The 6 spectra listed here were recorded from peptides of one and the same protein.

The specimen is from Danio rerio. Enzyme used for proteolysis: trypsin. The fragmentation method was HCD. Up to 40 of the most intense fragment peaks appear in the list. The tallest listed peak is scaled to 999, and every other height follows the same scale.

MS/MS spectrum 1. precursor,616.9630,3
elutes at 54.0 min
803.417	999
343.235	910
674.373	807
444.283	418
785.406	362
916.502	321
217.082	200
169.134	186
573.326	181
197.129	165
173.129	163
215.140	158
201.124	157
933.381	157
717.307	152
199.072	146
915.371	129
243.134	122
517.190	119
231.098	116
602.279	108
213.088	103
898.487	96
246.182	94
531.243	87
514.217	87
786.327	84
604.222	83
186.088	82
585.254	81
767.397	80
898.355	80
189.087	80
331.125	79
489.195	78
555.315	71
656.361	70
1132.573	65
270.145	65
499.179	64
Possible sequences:
1. LSSENADSEIETETPVK [99%]
Annotation:
803.417	999 = y7+
343.235	910 = y3+
674.373	807 = y6+
444.283	418 = y4+
785.406	362 = y7-H2O+
916.502	321 = y8+
217.082	200 = internal-SE
169.134	186 = internal-PV-CO
573.326	181 = y5+
197.129	165 = internal-PV
173.129	163 = a2+
215.140	158 = internal-EI-CO
201.124	157 = b2+
933.381	157 = b9+
717.307	152 = b7+
199.072	146 = internal-SE-H2O
915.371	129 = b9-H2O+
243.134	122 = internal-EI
517.190	119 = ?
231.098	116 = internal-ET
602.279	108 = b6+
213.088	103 = internal-ET-H2O
898.487	96 = y8-H2O+
246.182	94 = y2+
531.243	87 = b5+
514.217	87 = b5-NH3+
786.327	84 = b8-H2O+
604.222	83 = ?
186.088	82 = internal-NA
585.254	81 = b6-NH3+
767.397	80 = ?
898.355	80 = ?
189.087	80 = internal-SE-CO
331.125	79 = internal-SEN
489.195	78 = ?
555.315	71 = y5-H2O+
656.361	70 = y6-H2O+
1132.573	65 = y10+
270.145	65 = b3-H2O+
499.179	64 = ?

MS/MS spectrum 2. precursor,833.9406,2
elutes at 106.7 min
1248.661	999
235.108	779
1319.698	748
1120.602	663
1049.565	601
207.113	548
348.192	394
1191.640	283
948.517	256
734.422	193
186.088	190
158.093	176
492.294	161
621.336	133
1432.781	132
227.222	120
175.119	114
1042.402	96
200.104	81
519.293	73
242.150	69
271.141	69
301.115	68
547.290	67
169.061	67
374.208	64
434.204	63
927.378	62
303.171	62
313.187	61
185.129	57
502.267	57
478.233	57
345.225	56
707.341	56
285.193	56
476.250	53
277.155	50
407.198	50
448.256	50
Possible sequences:
1. AYLAGAATDVIEFGLR [90%]
Annotation:
1248.661	999 = y12+
235.108	779 = b2+
1319.698	748 = y13+
1120.602	663 = y10+
1049.565	601 = y9+
207.113	548 = a2+
348.192	394 = b3+
1191.640	283 = y11+
948.517	256 = y8+
734.422	193 = y6+
186.088	190 = ?
158.093	176 = y1-NH3+
492.294	161 = y4+
621.336	133 = y5+
1432.781	132 = y14+
227.222	120 = ?
175.119	114 = y1+
1042.402	96 = ?
200.104	81 = internal-AGA
519.293	73 = a6+
242.150	69 = internal-LAG
271.141	69 = internal-AGAA
301.115	68 = ?
547.290	67 = b6+
169.061	67 = ?
374.208	64 = ?
434.204	63 = ?
927.378	62 = ?
303.171	62 = ?
313.187	61 = internal-LAGA
185.129	57 = internal-LA
502.267	57 = ?
478.233	57 = ?
345.225	56 = y3+
707.341	56 = ?
285.193	56 = ?
476.250	53 = b5+
277.155	50 = internal-YL
407.198	50 = ?
448.256	50 = a5+

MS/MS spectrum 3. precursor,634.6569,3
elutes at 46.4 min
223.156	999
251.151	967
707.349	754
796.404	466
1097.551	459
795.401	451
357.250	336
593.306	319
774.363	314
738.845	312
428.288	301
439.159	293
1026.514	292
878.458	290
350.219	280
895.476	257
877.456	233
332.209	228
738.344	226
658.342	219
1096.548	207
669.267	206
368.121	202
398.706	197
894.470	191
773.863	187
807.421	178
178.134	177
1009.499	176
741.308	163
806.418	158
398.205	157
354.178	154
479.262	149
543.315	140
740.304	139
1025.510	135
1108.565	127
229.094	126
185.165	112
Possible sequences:
1. HLVENNVAMVHDDAPLK [99%]
Annotation:
223.156	999 = a2+
251.151	967 = b2+
707.349	754 = b6+
796.404	466 = y7+ iso1
1097.551	459 = ?
795.401	451 = y7+
357.250	336 = y3+
593.306	319 = b5+
774.363	314 = ?
738.845	312 = ?
428.288	301 = y4+
439.159	293 = internal-HDDA
1026.514	292 = ?
878.458	290 = ?
350.219	280 = b3+
895.476	257 = ?
877.456	233 = b8+
332.209	228 = b3-H2O+
738.344	226 = ?
658.342	219 = y6+
1096.548	207 = y10+
669.267	206 = ?
368.121	202 = internal-HDD
398.706	197 = ?
894.470	191 = y8+
773.863	187 = ?
807.421	178 = ?
178.134	177 = ?
1009.499	176 = ?
741.308	163 = ?
806.418	158 = b7+
398.205	157 = y7++
354.178	154 = b6++
479.262	149 = b4+
543.315	140 = y5+
740.304	139 = ?
1025.510	135 = y9+
1108.565	127 = ?
229.094	126 = internal-NN
185.165	112 = ?

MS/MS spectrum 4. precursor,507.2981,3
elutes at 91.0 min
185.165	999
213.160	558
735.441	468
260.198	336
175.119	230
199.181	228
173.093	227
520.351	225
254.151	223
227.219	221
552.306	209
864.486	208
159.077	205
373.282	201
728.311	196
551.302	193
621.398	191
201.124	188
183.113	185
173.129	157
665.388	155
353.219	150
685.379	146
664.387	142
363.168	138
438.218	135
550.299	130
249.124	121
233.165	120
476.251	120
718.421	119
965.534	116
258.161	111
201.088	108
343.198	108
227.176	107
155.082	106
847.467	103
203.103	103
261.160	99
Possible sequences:
1. VLLSAATENTFLLK [99%]
Annotation:
185.165	999 = a2+
213.160	558 = b2+
735.441	468 = y6+
260.198	336 = y2+
175.119	230 = ?
199.181	228 = internal-LL-CO
173.093	227 = internal-AT
520.351	225 = y4+
254.151	223 = ?
227.219	221 = ?
552.306	209 = ?
864.486	208 = y7+
159.077	205 = internal-SA
373.282	201 = y3+
728.311	196 = ?
551.302	193 = ?
621.398	191 = y5+
201.124	188 = internal-LS
183.113	185 = internal-LS-H2O
173.129	157 = internal-LS-CO
665.388	155 = ?
353.219	150 = ?
685.379	146 = ?
664.387	142 = ?
363.168	138 = internal-NTF
438.218	135 = ?
550.299	130 = ?
249.124	121 = internal-TF
233.165	120 = internal-FL-CO
476.251	120 = internal-NTFL
718.421	119 = y6-NH3+
965.534	116 = y8+
258.161	111 = ?
201.088	108 = ?
343.198	108 = internal-LSAA
227.176	107 = internal-LL
155.082	106 = internal-AT-H2O
847.467	103 = ?
203.103	103 = ?
261.160	99 = internal-FL

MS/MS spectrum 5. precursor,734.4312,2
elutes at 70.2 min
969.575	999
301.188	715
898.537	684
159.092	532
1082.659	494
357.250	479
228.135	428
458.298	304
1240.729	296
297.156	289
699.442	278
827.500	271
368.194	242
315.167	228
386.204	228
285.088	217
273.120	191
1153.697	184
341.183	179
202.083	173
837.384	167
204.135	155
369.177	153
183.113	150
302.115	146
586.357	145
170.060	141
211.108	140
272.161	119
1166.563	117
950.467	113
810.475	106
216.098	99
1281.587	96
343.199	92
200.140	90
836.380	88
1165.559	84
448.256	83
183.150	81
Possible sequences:
1. LNSALAAQLQTPIK [99%]
Annotation:
969.575	999 = y9+
301.188	715 = ?
898.537	684 = y8+
159.092	532 = ?
1082.659	494 = y10+
357.250	479 = y3+
228.135	428 = b2+
458.298	304 = y4+
1240.729	296 = y12+
297.156	289 = b3-H2O+
699.442	278 = y6+
827.500	271 = y7+
368.194	242 = b4-H2O+
315.167	228 = b3+
386.204	228 = b4+
285.088	217 = ?
273.120	191 = internal-NSA
1153.697	184 = y11+
341.183	179 = ?
202.083	173 = internal-NS
837.384	167 = ?
204.135	155 = ?
369.177	153 = b4-NH3+
183.113	150 = ?
302.115	146 = ?
586.357	145 = y5+
170.060	141 = ?
211.108	140 = b2-NH3+
272.161	119 = internal-SAL
1166.563	117 = ?
950.467	113 = ?
810.475	106 = y7-NH3+
216.098	99 = ?
1281.587	96 = ?
343.199	92 = internal-LQT
200.140	90 = a2+
836.380	88 = ?
1165.559	84 = ?
448.256	83 = ?
183.150	81 = ?

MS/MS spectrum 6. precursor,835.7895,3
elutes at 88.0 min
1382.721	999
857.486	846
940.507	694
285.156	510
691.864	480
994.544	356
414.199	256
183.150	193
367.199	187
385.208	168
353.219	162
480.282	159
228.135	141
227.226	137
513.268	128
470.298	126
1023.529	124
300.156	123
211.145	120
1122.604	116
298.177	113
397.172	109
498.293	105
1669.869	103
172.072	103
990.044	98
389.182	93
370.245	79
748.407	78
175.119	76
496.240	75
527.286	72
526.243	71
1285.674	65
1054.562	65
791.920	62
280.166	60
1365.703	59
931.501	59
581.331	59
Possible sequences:
1. INGLEVPISSLPYQHPSGSIQIR [99%]
Annotation:
1382.721	999 = y12+
857.486	846 = y8+
940.507	694 = y17++
285.156	510 = b3+
691.864	480 = y12++
994.544	356 = y9+
414.199	256 = internal-NGLE
183.150	193 = internal-PI-CO
367.199	187 = ?
385.208	168 = internal-PISS
353.219	162 = ?
480.282	159 = ?
228.135	141 = b2+
227.226	137 = ?
513.268	128 = ?
470.298	126 = ?
1023.529	124 = ?
300.156	123 = internal-GLE
211.145	120 = internal-PI
1122.604	116 = y10+
298.177	113 = internal-PIS
397.172	109 = ?
498.293	105 = internal-PISSL
1669.869	103 = y15+
172.072	103 = internal-NG
990.044	98 = y18++
389.182	93 = internal-PYQ
370.245	79 = ?
748.407	78 = y13++
175.119	76 = y1+
496.240	75 = ?
527.286	72 = b5+
526.243	71 = internal-PYQH
1285.674	65 = y11+
1054.562	65 = y19++
791.920	62 = y14++
280.166	60 = internal-PIS-H2O
1365.703	59 = y12-NH3+
931.501	59 = y17-H2O++
581.331	59 = ?

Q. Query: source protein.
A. Vitellogenin 2 (vtg2, Q1MTC4).